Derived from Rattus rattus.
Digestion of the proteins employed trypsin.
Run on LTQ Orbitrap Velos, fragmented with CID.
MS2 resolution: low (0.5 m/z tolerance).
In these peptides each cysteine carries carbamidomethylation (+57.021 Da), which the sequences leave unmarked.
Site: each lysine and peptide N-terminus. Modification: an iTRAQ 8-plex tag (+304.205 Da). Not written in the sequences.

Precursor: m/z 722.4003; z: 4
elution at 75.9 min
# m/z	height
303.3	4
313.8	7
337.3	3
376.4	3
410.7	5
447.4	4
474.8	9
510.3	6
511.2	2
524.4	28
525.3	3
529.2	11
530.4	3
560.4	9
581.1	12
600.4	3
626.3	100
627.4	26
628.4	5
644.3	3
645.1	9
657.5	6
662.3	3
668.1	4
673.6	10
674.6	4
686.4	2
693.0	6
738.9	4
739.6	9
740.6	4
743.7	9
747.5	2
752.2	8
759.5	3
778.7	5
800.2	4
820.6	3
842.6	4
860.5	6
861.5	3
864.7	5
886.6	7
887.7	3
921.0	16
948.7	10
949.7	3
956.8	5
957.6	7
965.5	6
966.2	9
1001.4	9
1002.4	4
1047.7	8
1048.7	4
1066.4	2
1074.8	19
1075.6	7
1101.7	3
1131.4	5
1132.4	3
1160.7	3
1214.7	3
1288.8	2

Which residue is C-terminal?
Arginine, written R.

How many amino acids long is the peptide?
23 residues long.

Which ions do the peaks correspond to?
626.3: y5
524.4: b7^2+
627.4: y5 13C
1074.8: b17^2+
581.1: b8^2+
529.2: y4
673.6: b4
948.7: b6
743.7: y13^2+
1001.4: b16^2+
560.4: b3
739.6: y6
645.1: b9^2+
474.8: b6^2+
752.2: b11^2+
1047.7: b7
957.6: y8
886.6: y7
693.0: y12^2+
657.5: y11^2+
1131.4: b18^2+
800.2: y14^2+
303.3: y2
740.6: y6 13C
674.6: b4 13C
447.4: b2
1048.7: b7 13C
887.7: y7 13C
949.7: b6 13C
376.4: b1
530.4: y4 13C
1160.7: b8
820.6: b5
1288.8: b9

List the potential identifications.
AALIM(+15.99)QVLQLTADQIAM(+15.99)LPPEQR
Assignment confidence: firm, 99%